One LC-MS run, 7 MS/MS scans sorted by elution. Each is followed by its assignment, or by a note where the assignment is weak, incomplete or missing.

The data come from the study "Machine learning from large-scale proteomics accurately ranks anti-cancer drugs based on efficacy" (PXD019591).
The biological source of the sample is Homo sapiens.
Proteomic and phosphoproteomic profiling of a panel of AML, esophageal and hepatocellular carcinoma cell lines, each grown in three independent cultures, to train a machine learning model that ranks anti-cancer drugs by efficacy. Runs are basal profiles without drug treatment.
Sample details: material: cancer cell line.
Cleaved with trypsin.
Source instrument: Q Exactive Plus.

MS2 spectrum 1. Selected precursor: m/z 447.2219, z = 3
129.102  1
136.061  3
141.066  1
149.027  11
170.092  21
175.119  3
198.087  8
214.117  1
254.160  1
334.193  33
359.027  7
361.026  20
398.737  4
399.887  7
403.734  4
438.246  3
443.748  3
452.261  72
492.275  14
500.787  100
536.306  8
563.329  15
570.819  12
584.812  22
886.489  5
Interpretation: TS(ph)APPSRPPPPR [strong, 95%]; alternatively T(ph)SAPPSRPPPPR [very weak, 5%]
The peaks do not settle the modification site.
Molecular formula: C55H91N18O19P; Precursor mass error: -0.5 ppm; Backbone bonds with an ion: 6 of 11; Taxon: Homo sapiens; Residues whose order the peaks leave open: T1-S2, S6-R7
Interpreted peaks under the best match: 175.12 is y1 | 563.33 is y5 | 403.73 is y7++ | 452.26 is y8++ | 500.79 is y9++ | 334.19 is y9+++ | 536.31 is y10++ | 254.16 is y2-H2O | 886.49 is y8-NH3 | 443.75 is y8-NH3++ | 492.28 is y9-NH3++ | 570.82 is y11-H3PO4++ | 438.25 is internal PPSR

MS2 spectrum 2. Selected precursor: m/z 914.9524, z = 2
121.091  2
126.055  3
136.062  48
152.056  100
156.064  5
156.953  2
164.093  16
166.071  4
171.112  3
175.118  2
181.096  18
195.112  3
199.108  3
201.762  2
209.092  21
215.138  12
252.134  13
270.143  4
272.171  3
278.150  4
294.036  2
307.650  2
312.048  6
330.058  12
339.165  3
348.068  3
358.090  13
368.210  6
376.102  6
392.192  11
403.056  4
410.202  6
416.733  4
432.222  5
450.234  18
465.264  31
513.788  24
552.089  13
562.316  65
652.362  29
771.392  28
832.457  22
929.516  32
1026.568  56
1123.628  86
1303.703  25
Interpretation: SAPTAPT(ph)PPPPPPPATPR [moderate, 70%]; alternatively SAPT(ph)APTPPPPPPPATPR [very weak, 15%]; alternatively S(ph)APTAPTPPPPPPPATPR [very weak, 5%]
The peaks do not settle the modification site.
Taxon: Homo sapiens
Interpreted peaks under the best match: 175.12 is y1 | 272.17 is y2 | 832.46 is y8 | 929.52 is y9 | 465.26 is y9++ | 1026.57 is y10 | 513.79 is y10++ | 1123.63 is y11 | 562.32 is y11++ | 1303.70 is y13-H3PO4 | 652.36 is y13-H3PO4++ | 339.17 is b4-H2O | 410.20 is b5-H2O | 171.11 is internal PT-CO | 181.10 is internal PT-H2O | 195.11 is internal PP | 199.11 is internal PT | 252.13 is internal APT-H2O | 270.14 is internal APT

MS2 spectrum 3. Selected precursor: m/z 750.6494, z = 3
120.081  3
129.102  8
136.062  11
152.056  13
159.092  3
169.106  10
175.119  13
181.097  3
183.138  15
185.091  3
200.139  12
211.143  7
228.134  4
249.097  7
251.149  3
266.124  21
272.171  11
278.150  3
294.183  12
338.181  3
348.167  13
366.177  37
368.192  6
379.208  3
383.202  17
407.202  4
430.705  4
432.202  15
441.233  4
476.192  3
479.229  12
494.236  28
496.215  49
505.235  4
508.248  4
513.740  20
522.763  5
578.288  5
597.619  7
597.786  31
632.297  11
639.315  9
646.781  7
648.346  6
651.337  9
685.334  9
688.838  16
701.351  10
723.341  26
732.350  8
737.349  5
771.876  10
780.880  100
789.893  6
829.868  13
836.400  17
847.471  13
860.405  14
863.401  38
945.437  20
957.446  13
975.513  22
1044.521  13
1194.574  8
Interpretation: DLHQPSLS(ph)PAS(ph)PHSQGFER [moderate, 80%]; alternatively DLHQPS(ph)LSPAS(ph)PHSQGFER [very weak, 20%]
The peaks do not settle the modification site.
Taxon: Homo sapiens
Interpreted peaks under the best match: 175.12 is y1 | 508.25 is y4 | 723.34 is y6 | 860.41 is y7 | 430.71 is y7++ | 957.45 is y8 | 479.23 is y8++ | 646.78 is y11++ | 366.18 is b3 | 494.24 is b4 | 513.74 is y9-H3PO4++ | 1194.57 is y11-H3PO4 | 597.79 is y11-H3PO4++ | 829.87 is y15-H3PO4++ | 348.17 is b3-H2O | 338.18 is a3 | 379.21 is internal LHQ | 120.08 is immonium F

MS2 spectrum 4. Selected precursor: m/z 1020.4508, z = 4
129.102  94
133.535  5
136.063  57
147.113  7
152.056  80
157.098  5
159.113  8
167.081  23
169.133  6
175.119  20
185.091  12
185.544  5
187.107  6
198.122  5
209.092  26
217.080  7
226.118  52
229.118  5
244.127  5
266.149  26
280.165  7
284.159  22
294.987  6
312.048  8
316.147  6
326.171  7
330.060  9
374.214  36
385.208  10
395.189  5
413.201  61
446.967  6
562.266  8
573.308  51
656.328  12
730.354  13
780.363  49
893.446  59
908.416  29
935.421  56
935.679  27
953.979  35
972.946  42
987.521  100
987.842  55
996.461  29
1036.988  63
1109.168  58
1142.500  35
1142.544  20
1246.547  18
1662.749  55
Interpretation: DKPSVEPVEEYDYEDLKESSNSVS(ph)NHQLSGFDQAR [very weak, 30%]; alternatively DKPSVEPVEEYDYEDLKESSNS(ph)VSNHQLSGFDQAR [very weak, 25%]; alternatively DKPSVEPVEEYDYEDLKES(ph)SNSVSNHQLSGFDQAR [very weak, 15%]; alternatively DKPSVEPVEEYDYEDLKESS(ph)NSVSNHQLSGFDQAR [very weak, 15%]
The peaks do not settle the modification site.
Taxon: Homo sapiens
Interpreted peaks under the best match: 175.12 is y1 | 374.21 is y3 | 780.36 is y7 | 893.45 is y8 | 244.13 is b2 | 656.33 is b6 | 908.42 is y17-H3PO4++ | 972.95 is y18-H3PO4++ | 1036.99 is y19-H3PO4++ | 226.12 is b2-H2O | 266.15 is internal PSV-H2O | 284.16 is internal PSV | 316.15 is internal SVE | 326.17 is internal VEP | 413.20 is internal PSVE

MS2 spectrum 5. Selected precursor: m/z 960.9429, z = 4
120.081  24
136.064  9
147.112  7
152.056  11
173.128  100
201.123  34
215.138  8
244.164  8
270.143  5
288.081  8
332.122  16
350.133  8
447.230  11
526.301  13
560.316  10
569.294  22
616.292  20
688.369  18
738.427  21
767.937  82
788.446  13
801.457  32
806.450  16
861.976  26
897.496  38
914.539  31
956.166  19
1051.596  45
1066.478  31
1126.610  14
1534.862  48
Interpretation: TVSSDGC(cam)ST(ph)PSREEGGC(cam)SLASTPATTLHLLQLSGQR [very weak, 30%]; alternatively TVS(ph)SDGC(cam)STPSREEGGC(cam)SLASTPATTLHLLQLSGQR [very weak, 15%]; alternatively TVSSDGC(cam)S(ph)TPSREEGGC(cam)SLASTPATTLHLLQLSGQR [very weak, 15%]; alternatively TVSSDGC(cam)STPS(ph)REEGGC(cam)SLASTPATTLHLLQLSGQR [very weak, 10%]
The peaks do not settle the modification site.
Interpreted peaks under the best match: 447.23 is y4 | 560.32 is y5 | 688.37 is y6 | 801.46 is y7 | 914.54 is y8 | 1051.60 is y9 | 526.30 is y9++ | 1534.86 is y14 | 767.94 is y14++ | 861.98 is y16++ | 897.50 is y17++ | 201.12 is b2 | 270.14 is b3-H2O | 173.13 is a2 | 215.14 is internal TL

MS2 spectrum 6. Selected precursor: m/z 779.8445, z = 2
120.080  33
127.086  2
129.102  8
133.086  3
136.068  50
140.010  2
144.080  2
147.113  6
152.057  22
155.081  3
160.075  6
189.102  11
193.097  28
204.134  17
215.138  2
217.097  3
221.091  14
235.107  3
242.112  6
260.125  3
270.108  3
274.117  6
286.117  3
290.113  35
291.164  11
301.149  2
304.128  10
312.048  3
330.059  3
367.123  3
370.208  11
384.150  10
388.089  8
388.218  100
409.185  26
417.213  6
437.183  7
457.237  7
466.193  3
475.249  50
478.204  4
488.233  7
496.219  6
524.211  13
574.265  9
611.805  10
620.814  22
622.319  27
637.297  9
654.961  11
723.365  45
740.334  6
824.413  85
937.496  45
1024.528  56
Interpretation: GYS(ph)FSLTTFSPSGK [very strong, 99%]
Molecular formula: C68H100N15O25P; Precursor mass error: -0.5 ppm; Backbone bonds with an ion: 12 of 13; Taxon: Homo sapiens; Residues whose order the peaks leave open: G1-Y2
Interpreted peaks: 147.11 is y1 | 204.13 is y2 | 291.16 is y3 | 388.22 is y4 | 475.25 is y5 | 622.32 is y6 | 723.37 is y7 | 824.41 is y8 | 937.50 is y9 | 1024.53 is y10 | 221.09 is b2 | 388.09 is b3 | 129.10 is y1-H2O | 370.21 is y4-H2O | 457.24 is y5-H2O | 620.81 is y12-H3PO4++ | 290.11 is b3-H3PO4 | 437.18 is b4-H3PO4 | 524.21 is b5-H3PO4 | 637.30 is b6-H3PO4 | 193.10 is a2 | 215.14 is internal LT | 217.10 is internal FS-H2O | 235.11 is internal FS | 242.11 is internal PSG | 120.08 is immonium F

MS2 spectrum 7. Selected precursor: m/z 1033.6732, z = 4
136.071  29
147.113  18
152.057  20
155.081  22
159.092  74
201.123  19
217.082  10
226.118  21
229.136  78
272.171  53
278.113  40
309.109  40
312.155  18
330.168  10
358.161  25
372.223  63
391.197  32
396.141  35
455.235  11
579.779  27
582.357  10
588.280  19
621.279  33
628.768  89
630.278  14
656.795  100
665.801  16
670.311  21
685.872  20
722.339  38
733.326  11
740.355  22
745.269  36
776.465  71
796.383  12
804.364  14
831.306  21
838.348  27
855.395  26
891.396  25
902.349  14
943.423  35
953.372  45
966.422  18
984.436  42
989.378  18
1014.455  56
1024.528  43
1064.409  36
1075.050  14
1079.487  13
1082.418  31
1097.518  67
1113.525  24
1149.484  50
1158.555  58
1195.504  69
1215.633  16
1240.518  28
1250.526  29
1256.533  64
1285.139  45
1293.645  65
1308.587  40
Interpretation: DTFEHDPSES(ph)IDEFNKSSATSGDIWPGLSAYDNS(ph)PR [very weak, 35%]; alternatively DTFEHDPS(ph)ESIDEFNKSSATSGDIWPGLSAYDNS(ph)PR [very weak, 35%]; alternatively DTFEHDPSESIDEFNKSS(ph)ATSGDIWPGLSAYDNS(ph)PR [very weak, 5%]; alternatively DTFEHDPSESIDEFNKS(ph)SATSGDIWPGLSAYDNS(ph)PR [very weak, 5%]
The peaks do not settle the modification site.
Interpreted peaks under the best match: 272.17 is y2 | 831.31 is y6 | 902.35 is y7 | 989.38 is y8 | 1256.53 is y11 | 628.77 is y11++ | 217.08 is b2 | 745.27 is b6 | 455.24 is y4-H3PO4 | 733.33 is y6-H3PO4 | 804.36 is y7-H3PO4 | 891.40 is y8-H3PO4 | 1158.56 is y11-H3PO4 | 579.78 is y11-H3PO4++ | 1240.52 is b11-H3PO4 | 1064.41 is b18-H2O++ | 358.16 is internal IDE | 159.09 is immonium W